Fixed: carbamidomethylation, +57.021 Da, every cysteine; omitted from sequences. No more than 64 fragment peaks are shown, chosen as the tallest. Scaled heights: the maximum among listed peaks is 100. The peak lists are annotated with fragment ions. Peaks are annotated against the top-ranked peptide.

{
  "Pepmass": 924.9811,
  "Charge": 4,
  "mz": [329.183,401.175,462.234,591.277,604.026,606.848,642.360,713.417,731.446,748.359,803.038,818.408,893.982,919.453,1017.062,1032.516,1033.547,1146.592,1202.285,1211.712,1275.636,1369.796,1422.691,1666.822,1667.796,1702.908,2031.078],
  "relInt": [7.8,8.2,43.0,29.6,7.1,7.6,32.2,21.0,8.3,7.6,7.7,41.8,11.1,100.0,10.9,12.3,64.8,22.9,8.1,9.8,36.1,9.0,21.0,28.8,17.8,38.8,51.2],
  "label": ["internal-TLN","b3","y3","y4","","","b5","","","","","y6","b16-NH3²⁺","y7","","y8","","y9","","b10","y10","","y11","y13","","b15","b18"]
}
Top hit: REDLKPLFIVGGVYDTLNPFFENITNIEWEK (prob. 0.90)
Mods: none
Share of listed intensity explained: 74%
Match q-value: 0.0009
From protein: Putative CRISPR-associated protein Cas7 (cas7-2, A0A060HTS9)
Protein positions: 234-264
Organism: Nitrososphaera viennensis
Stretches of unproven order: R1-D3, L4-K5, P6-V10, G11-D15, T16-N18, P19-F20, N26-I27, W29-K31

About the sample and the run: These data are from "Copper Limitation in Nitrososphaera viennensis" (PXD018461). organism=Nitrososphaera viennensis EN76. The sample: strain: EN76; material: cells; treatment: copper limitation (TETA chelator); time: 13 days; extract: TRIzol protein extract. Peptides were generated by digestion with trypsin. Mass spectrometer used: Q Exactive Plus. Note that fragments of known charge are reported as if singly charged.